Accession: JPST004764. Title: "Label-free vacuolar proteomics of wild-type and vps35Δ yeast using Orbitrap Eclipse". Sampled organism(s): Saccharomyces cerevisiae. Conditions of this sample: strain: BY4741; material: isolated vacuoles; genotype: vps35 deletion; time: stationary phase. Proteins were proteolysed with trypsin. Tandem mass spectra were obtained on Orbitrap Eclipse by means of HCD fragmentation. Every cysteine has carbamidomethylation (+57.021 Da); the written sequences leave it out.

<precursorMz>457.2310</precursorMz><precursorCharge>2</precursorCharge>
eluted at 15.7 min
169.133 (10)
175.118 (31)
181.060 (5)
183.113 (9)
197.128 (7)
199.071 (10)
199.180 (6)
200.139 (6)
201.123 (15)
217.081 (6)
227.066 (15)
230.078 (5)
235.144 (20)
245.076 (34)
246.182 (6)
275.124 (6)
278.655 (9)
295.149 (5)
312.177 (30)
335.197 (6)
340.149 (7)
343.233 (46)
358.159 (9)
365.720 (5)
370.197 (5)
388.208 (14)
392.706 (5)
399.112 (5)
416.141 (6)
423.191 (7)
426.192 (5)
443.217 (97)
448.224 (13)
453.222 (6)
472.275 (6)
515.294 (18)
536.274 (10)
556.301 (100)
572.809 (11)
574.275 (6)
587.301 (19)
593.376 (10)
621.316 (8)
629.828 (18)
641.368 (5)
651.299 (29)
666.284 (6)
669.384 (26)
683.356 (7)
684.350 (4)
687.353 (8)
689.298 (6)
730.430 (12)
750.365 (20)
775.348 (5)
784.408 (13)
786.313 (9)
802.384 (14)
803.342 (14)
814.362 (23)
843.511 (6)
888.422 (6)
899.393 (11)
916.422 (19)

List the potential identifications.
EDILMHR
P(correct): 99%
Other contenders: none

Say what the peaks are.
* 556.301 = y4
* 443.217 = y3
* 245.076 = b2
* 175.118 = y1
* 312.177 = y2
* 669.384 = y5
* 227.066 = b2-H2O
* 448.224 = p-H2O 2+
* 784.408 = y6
* 358.159 = b3
* 278.655 = y4 2+
* 340.149 = b3-H2O
* 335.197 = y5 2+
* 217.081 = a2
* 295.149 = y2-NH3
* 392.706 = y6 2+
* 426.192 = y3-NH3
Further peaks fit a co-eluting peptide: VYDLM(+15.99)EK (2+), giving y3 423.191, y4 536.274, y5 651.299, y6 814.362